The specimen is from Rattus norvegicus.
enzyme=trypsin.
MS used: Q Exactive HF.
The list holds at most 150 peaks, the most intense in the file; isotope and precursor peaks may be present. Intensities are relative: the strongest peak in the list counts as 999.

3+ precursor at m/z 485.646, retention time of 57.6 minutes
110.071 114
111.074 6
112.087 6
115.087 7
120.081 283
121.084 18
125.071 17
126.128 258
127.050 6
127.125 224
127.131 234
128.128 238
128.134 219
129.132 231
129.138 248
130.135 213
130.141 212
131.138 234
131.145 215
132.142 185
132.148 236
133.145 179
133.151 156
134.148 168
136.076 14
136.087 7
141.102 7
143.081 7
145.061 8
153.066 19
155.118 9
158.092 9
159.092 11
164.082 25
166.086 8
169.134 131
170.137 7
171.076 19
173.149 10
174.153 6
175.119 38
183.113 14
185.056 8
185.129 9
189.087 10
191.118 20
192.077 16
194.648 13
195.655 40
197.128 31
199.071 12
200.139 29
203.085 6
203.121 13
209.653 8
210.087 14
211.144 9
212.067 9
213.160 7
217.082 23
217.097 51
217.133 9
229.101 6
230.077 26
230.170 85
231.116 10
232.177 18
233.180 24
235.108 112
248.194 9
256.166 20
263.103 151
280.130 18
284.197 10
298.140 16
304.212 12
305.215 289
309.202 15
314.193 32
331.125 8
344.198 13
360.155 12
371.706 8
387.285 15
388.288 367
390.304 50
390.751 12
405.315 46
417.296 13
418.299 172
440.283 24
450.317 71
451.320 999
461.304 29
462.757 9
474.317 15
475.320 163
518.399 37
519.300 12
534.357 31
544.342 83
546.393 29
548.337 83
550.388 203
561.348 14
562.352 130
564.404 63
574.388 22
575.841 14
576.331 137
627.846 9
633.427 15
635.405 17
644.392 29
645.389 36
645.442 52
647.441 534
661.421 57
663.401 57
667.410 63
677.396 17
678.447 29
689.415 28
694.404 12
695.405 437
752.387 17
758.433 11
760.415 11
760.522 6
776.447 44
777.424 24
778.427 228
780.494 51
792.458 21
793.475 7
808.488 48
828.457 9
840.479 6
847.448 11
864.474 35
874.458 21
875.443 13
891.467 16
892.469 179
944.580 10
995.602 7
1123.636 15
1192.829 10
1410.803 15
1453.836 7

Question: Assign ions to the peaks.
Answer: 451.320 -> y1; 550.388 -> y2; 647.441 -> y3; 760.522 -> y4; 1192.829 -> y5; 263.103 -> b2; 695.405 -> b3; 808.488 -> b4; 677.396 -> b3-H2O; 235.108 -> a2; 667.410 -> a3; 780.494 -> a4; 169.134 -> PV-CO internal; 197.128 -> PV internal; 211.144 -> LP internal; 518.399 -> K[TMTpro]L-CO internal; 546.393 -> K[TMTpro]L internal; 548.337 -> DK[TMTpro] internal; 661.421 -> DK[TMTpro]L internal; 120.081 -> immonium F; 305.215 -> intact tag; 126.128 -> reporter; 127.125 -> reporter; 127.131 -> reporter; 128.128 -> reporter; 128.134 -> reporter; 129.132 -> reporter; 129.138 -> reporter; 130.135 -> reporter; 130.141 -> reporter; 131.138 -> reporter; 131.145 -> reporter; 132.142 -> reporter; 132.148 -> reporter; 133.145 -> reporter; 133.151 -> reporter; 134.148 -> reporter; 121.084 -> immonium F isotope; 170.137 -> PV-CO internal isotope

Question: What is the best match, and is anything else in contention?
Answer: FDK[TMTpro]LPVK[TMTpro]
ID confidence: probable

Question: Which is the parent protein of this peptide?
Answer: AT-rich interaction domain 1A (Arid1a, D4A3E3), residues 1815 to 1821.

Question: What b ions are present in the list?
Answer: b2, b3 and b4.